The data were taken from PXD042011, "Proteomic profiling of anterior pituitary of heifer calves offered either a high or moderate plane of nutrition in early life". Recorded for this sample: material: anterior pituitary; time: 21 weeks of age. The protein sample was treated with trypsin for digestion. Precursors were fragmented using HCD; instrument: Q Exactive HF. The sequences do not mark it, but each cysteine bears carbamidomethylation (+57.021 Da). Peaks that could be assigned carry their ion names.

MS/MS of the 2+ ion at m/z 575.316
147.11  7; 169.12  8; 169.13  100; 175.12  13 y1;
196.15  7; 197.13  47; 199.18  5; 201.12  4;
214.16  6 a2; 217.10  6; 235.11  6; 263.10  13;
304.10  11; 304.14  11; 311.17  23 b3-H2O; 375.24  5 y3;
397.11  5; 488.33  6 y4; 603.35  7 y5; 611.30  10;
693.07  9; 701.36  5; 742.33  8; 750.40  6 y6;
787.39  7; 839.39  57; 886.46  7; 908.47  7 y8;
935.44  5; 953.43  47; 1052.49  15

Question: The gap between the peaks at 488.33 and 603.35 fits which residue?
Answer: They sit 115.02 apart, and that matches aspartate (D) (residue mass 115.03).

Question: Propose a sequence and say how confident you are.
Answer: QLSAFDISLR (prob. 0.99)

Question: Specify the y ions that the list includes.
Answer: y1, y3, y4, y5, y6 and y8.

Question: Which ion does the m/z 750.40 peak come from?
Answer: The m/z 750.40 peak is y6, meaning the last 6 residues (FDISLR), charge 1+.

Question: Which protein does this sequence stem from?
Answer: Phosphatidylinositol 3,4,5-trisphosphate 5-phosphatase 2 (INPPL1, E1BBJ7), residues 595 to 604.

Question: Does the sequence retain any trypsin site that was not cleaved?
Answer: Zero missed sites.